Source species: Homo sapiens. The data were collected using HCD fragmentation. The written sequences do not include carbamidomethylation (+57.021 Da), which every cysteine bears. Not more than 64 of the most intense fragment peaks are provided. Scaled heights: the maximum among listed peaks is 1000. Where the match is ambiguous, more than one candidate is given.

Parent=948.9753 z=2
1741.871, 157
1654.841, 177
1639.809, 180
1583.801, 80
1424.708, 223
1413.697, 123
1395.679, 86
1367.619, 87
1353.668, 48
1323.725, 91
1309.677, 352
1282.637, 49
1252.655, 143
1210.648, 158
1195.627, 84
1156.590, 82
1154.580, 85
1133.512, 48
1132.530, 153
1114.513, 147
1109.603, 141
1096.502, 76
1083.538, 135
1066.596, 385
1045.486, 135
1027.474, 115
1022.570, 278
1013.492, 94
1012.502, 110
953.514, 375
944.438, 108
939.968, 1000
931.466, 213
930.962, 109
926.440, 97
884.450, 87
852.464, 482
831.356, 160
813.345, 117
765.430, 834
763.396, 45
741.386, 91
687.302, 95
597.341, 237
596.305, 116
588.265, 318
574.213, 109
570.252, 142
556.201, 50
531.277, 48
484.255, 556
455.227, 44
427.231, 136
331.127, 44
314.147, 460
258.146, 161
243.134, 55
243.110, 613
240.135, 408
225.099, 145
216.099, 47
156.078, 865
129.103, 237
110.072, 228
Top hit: EKSQDGGELTSPALGLASH, probability 99%
Formula: C79H129N23O31; Monoisotopic mass: 1895.9225 Da; Precursor error: +7.1 ppm; Intensity explained: 79%; Protein: Homer protein homolog 3 (HOMER3, Q9NSC5); Location: 118-136; Protein's organism: Homo sapiens; Observed mass: 1895.936 Da; Order not fixed by the main ion series: S3-Q4, P12-A13
Ion assignments: 110.072 [H immonium], 156.078 [y(1)], 216.099 [internal-SQ], 225.099 [y(2)-H2O], 240.135 [b(2)-H2O], 243.110 [y(2)], 243.134 [internal-EL], 258.146 [b(2)], 314.147 [y(3)], 331.127 [internal-SQD], 427.231 [y(4)], 455.227 [b(4)-H2O], 484.255 [y(5)], 570.252 [b(5)-H2O], 588.265 [b(5)], 597.341 [y(6)], 765.430 [y(8)], 813.345 [b(8)-H2O], 831.356 [b(8)], 852.464 [y(9)], 884.450 [y(18)++], 939.968 [precursor-H2O++], 944.438 [b(9)], 953.514 [y(10)], 1027.474 [b(10)-H2O], 1045.486 [b(10)], 1066.596 [y(11)], 1114.513 [b(11)-H2O], 1132.530 [b(11)], 1195.627 [y(12)], 1252.655 [y(13)], 1309.677 [y(14)], 1395.679 [b(14)-H2O], 1413.697 [b(14)], 1424.708 [y(15)], 1583.801 [b(16)], 1639.809 [y(17)], 1654.841 [b(17)], 1741.871 [b(18)]